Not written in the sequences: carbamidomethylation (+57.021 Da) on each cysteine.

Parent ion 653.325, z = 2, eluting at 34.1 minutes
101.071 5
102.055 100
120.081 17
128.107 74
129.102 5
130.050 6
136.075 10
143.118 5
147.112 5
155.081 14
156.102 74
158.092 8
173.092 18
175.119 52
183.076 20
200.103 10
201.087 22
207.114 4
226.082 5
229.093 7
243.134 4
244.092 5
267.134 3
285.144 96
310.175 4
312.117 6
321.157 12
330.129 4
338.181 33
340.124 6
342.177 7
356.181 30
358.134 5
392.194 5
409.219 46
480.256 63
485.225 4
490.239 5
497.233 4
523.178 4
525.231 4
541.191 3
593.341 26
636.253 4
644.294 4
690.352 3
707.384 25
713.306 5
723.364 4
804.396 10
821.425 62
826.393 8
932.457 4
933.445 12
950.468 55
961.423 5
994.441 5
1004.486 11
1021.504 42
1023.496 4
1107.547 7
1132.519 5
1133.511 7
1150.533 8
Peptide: (+42.01)-LEAENNLAAYR - 99%
Theoretical neutral mass: 1304.6361 Da
Cleavages seen: 10 of 10
Protein match: Glial fibrillary acidic protein (GFAP, P14136)
Residues: 163-173
Organism: Homo sapiens
Observed mass: 1304.635 Da
Residues the ladder does not order: none
Peaks accounted for: 102.055 [immonium E] | 285.144 [b2] | 156.102 [b1] | 128.107 [a1] | 480.256 [y4] | 821.425 [y7] | 950.468 [y8] | 175.119 [y1] | 409.219 [y3] | 1021.504 [y9] | 338.181 [y2] | 356.181 [b3] | 593.341 [y5] | 707.384 [y6] | 201.087 [internal EA] | 183.076 [internal EA-18] | 173.092 [internal EA-28] | 321.157 [y2-17] | 933.445 [y8-17] | 1004.486 [y9-17] | 136.075 [immonium Y] | 804.396 [y7-17] | 826.393 [b7] | 158.092 [y1-17] | 229.093 [internal NN] | 1133.511 [y10-17] | 342.177 [internal NNL] | 312.117 [internal EAE-18] | 340.124 [internal ENN-18] | 226.082 [internal EN-18] | 392.194 [y3-17] | 713.306 [b6] | 358.134 [internal ENN] | 244.092 [internal EN] | 330.129 [internal EAE] | 485.225 [b4] | 932.457 [y8-18] | 267.134 [b2-18] | 690.352 [y6-17]

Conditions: Sample: Homo sapiens. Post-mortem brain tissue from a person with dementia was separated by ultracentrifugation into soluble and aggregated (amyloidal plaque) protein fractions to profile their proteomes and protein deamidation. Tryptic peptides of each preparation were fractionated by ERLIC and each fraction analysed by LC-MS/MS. The sample: run type: fraction series; material: post-mortem brain tissue; clinical group: dementia; fraction: ERLIC fraction 07. Protein cleavage by trypsin. Method used for fragmentation: HCD.